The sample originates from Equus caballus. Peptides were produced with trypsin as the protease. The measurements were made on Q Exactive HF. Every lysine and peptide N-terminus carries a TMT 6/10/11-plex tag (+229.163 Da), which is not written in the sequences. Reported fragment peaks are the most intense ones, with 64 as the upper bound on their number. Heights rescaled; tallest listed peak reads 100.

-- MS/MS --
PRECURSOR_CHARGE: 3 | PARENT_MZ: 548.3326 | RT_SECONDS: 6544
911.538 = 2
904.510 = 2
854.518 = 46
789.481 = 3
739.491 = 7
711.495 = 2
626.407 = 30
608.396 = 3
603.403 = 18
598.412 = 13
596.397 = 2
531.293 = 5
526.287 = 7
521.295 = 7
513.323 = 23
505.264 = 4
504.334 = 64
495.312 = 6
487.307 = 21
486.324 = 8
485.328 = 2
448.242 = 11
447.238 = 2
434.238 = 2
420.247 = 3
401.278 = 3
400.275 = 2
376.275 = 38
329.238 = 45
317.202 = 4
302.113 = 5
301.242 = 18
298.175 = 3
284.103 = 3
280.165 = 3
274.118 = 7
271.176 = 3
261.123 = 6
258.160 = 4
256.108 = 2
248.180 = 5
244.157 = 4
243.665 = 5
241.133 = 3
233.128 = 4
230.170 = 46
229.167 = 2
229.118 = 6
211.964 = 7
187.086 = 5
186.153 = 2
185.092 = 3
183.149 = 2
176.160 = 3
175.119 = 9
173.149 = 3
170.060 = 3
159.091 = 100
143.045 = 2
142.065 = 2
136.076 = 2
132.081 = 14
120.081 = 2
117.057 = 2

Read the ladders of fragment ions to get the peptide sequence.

The precursor, m/z 548.3326 with charge state 3+, has neutral mass 1641.976 Da.

Starting from water plus a proton (19.018), the y series reads from the C-terminus:
y1 376.275: +357.257 = K(+229.16)
y2 504.334: +128.059 = Q
y3 603.403: +99.069 = V
y4 789.481: +186.078 = W
y5 904.510: +115.029 = D
From the end of the y ladder to the whole peptide (MH+): 738.47 = a stretch that the mass alone does not identify

b ions read from the N-terminal end; the starting point is a proton (1.007):
b1 329.238: +328.231 = V with the terminal +229.16
b3 513.323: +184.085 = a gap that may be P + S (this step gives no order)
b4 626.407: +113.084 = L/I
b5 739.491: +113.084 = L/I
b6 854.518: +115.027 = D

Putting the steps together: V[gap 184.085]LLDWVQK. This is not a full sequence. L = Leu or Ile.

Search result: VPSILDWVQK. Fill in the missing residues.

- PS: calculated 184.085, observed 184.085
Peptide mass: 1641.986 Da (calculated).

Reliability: almost certain
Fragment annotation:
159.09 imm. W
185.09 int. PS
229.12 int. LD
230.17 tag ion
244.16 y2-NH3²⁺
274.12 int. DW-CO
280.17 int. PSI-H2O
298.18 int. PSI
301.24 a1
302.11 int. DW
329.24 b1
376.28 y1
485.33 a3
486.32 y2-H2O
487.31 y2-NH3
495.31 b3-H2O
504.33 y2
513.32 b3
526.29 int. PSILD
598.41 a4
603.40 y3
608.40 b4-H2O
626.41 b4
711.50 a5
739.49 b5
789.48 y4
854.52 b6
904.51 y5